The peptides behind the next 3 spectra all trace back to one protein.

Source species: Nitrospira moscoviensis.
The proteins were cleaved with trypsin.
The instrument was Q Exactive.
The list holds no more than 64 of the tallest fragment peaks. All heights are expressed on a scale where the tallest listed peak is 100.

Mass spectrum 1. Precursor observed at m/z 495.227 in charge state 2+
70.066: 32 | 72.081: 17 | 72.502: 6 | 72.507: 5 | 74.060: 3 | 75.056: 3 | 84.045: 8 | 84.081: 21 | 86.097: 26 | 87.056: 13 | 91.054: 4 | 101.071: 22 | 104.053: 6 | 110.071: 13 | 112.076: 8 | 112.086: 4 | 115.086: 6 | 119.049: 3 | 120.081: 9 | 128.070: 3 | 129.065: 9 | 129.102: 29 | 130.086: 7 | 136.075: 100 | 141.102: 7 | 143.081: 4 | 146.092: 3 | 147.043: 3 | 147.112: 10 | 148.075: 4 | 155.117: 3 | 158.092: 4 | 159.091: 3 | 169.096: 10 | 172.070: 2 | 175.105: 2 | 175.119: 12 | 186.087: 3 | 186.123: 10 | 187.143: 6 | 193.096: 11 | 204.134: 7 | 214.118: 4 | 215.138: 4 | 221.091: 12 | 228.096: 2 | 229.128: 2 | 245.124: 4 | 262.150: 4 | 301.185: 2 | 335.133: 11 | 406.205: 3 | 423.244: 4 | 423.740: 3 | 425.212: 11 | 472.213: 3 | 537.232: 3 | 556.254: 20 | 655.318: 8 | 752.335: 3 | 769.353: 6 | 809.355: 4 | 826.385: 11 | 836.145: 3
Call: YGNVMYSR
Est. probability: 99%
Peak annotations: 72.081 (imm. V) | 87.056 (imm. N) | 104.053 (imm. M) | 112.086 (imm. R-NH3) | 136.075 (imm. Y) | 158.092 (y1-NH3) | 172.070 (GN internal) | 175.119 (y1) | 186.123 (NV-CO internal) | 193.096 (a2) | 214.118 (NV internal) | 221.091 (b2) | 245.124 (y2-NH3) | 262.150 (y2) | 335.133 (b3) | 425.212 (y3) | 556.254 (y4) | 655.318 (y5) | 752.335 (y6-NH3) | 769.353 (y6) | 809.355 (y7-NH3) | 826.385 (y7)

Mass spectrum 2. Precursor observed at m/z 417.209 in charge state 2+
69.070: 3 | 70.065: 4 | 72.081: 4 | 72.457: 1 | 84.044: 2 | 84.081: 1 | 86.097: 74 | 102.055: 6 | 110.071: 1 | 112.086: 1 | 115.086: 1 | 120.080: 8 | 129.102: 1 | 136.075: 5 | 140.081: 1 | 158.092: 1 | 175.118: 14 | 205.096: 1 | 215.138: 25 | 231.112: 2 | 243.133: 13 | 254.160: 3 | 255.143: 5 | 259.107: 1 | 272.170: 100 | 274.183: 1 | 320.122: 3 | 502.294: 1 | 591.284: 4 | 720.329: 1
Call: IEFGDPR
Est. probability: 98%
Peak annotations: 70.065 (imm. P) | 84.044 (imm. E-H2O) | 86.097 (imm. L/I) | 102.055 (imm. E) | 112.086 (imm. R-NH3) | 120.080 (imm. F) | 158.092 (y1-NH3) | 175.118 (y1) | 205.096 (FG internal) | 215.138 (a2) | 243.133 (b2) | 254.160 (y2-H2O) | 255.143 (y2-NH3) | 272.170 (y2) | 320.122 (FGD internal) | 591.284 (y5) | 720.329 (y6)

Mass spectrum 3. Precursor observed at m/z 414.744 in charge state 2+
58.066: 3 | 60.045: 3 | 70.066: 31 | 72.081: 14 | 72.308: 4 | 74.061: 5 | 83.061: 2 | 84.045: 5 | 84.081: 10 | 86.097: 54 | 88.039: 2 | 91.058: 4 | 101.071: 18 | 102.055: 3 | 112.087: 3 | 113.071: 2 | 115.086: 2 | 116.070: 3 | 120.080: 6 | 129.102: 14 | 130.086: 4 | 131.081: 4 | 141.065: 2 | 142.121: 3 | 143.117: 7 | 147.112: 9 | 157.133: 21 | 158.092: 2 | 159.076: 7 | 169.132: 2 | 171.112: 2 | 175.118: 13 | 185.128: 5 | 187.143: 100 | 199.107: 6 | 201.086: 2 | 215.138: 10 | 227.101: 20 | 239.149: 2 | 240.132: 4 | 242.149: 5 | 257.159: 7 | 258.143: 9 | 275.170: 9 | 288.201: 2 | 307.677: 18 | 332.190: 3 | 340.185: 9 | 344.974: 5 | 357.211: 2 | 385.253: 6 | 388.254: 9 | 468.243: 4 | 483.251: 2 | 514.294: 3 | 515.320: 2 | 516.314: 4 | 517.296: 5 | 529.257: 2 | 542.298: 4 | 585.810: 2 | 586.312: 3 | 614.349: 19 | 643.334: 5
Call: TLPEIQK
Est. probability: 99%
Peak annotations: 70.066 (imm. P) | 74.061 (a1) | 84.045 (imm. E-H2O) | 84.081 (imm. K-NH3) | 86.097 (imm. L/I) | 101.071 (imm. Q) | 102.055 (imm. E) | 129.102 (y1-H2O) | 130.086 (y1-NH3) | 147.112 (y1) | 187.143 (a2) | 199.107 (PE-CO internal) | 215.138 (b2) | 227.101 (PE internal) | 242.149 (IQ internal) | 257.159 (y2-H2O) | 258.143 (y2-NH3) | 275.170 (y2) | 307.677 (y5(2+)) | 340.185 (LPE internal) | 388.254 (y3) | 468.243 (PEIQ internal) | 517.296 (y4) | 614.349 (y5)
Likely interfering peptide: IKDGDPVALGQK (3+, m/z 414.23): 332.190 (y3) | 357.211 (b3) | 516.314 (y5) | 529.257 (b5)

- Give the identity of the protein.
  UDP-glucose 4-epimerase (capD, A0A0K2GG11).

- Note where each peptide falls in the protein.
  IEFGDPR (50-56), YGNVMYSR (167-174), TLPEIQK (329-335).

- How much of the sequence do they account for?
  22 out of 341 residues (6%).